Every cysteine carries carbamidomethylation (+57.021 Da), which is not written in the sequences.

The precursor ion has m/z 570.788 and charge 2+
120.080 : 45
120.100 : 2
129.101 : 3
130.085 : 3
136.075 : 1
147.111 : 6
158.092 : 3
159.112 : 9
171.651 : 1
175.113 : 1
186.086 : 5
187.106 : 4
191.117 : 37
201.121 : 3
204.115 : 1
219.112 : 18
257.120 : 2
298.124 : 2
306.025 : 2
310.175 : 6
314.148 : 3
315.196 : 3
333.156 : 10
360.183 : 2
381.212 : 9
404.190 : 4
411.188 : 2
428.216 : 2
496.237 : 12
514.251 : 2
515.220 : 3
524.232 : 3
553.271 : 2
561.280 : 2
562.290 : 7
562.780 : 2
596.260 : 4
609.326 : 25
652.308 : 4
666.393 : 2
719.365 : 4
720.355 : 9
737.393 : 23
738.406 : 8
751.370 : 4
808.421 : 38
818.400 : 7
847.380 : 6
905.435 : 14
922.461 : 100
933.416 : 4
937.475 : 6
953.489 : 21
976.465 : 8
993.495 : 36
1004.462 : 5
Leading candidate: FANAQLDAYK
Certainty: 0.99
Calculated mass: 1139.5611 Da; Explained intensity: 78%; Bond coverage: 9 of 9; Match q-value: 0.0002; Protein: Protein phosphatase 1 regulatory subunit 12B (Mbs, M9NDS8); Location: 1214-1223; Precursor neutral mass: 1139.561 Da
Identified fragments: imm F at 120.080, y(1)-H2O+ at 129.101, y(1)-NH3+ at 130.085, imm Y at 136.075, y(1)+ at 147.111, int. AN-CO at 158.092, int. AN at 186.086, a(2)+ at 191.117, b(2)+ at 219.112, y(2)+ at 310.175, int. NAQ at 314.148, b(3)+ at 333.156, y(6)-H2O++ at 360.183, y(3)+ at 381.212, b(4)+ at 404.190, int. AQLD at 428.216, y(4)+ at 496.237, b(5)-NH3+ at 515.220, y(5)+ at 609.326, y(6)-H2O+ at 719.365, y(6)-NH3+ at 720.355, y(6)+ at 737.393, y(7)+ at 808.421, y(8)-NH3+ at 905.435, y(8)+ at 922.461, b(9)-H2O+ at 976.465, y(9)+ at 993.495

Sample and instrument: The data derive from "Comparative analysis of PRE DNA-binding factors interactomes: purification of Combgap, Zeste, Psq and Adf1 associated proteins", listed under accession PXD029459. Source species: Drosophila melanogaster. Protease used: trypsin. The measurements were made on Orbitrap Fusion Lumos.